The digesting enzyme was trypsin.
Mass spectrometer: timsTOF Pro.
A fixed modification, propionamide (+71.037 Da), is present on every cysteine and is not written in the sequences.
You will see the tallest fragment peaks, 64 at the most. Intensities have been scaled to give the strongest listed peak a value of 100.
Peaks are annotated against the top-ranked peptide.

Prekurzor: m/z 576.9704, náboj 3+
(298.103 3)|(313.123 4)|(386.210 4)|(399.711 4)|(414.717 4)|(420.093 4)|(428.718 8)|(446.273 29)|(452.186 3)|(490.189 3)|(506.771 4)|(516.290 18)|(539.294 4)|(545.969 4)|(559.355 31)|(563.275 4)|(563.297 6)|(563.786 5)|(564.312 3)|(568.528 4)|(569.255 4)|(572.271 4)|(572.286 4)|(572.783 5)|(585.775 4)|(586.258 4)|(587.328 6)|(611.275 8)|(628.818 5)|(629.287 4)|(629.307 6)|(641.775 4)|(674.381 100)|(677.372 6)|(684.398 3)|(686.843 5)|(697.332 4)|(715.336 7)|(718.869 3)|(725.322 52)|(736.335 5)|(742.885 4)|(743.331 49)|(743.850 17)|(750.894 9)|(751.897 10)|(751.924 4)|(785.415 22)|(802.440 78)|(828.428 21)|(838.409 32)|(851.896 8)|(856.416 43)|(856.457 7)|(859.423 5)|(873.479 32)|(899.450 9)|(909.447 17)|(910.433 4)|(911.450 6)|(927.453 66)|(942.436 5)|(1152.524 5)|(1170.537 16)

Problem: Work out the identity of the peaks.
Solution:
446.27 y4
559.36 y5
674.38 y6
802.44 y7
873.48 y8
750.89 y13 2+
629.29 b5
743.33 b6
856.42 b7
428.72 b7 2+
927.45 b8
1170.54 b10
585.78 b10 2+
785.42 y7-NH3
856.46 y8-NH3
677.37 y12-H2O 2+
611.28 b5-H2O
725.32 b6-H2O
838.41 b7-H2O
909.45 b8-H2O
910.43 b8-NH3
1152.52 b10-H2O
715.34 a6

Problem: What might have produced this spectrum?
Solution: EVERDNLAQDLATVR - 99%

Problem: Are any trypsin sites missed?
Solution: 1: after R4.

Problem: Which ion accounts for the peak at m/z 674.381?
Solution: At m/z 674.381 the ion is y6, which denotes the last 6 residues (DLATVR), charge 1+.

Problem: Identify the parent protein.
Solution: Glial fibrillary acidic protein (GFAP, P14136), residues 138 to 152.

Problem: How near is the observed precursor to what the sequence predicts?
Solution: Computed m/z 576.9674, giving +5.3 ppm error.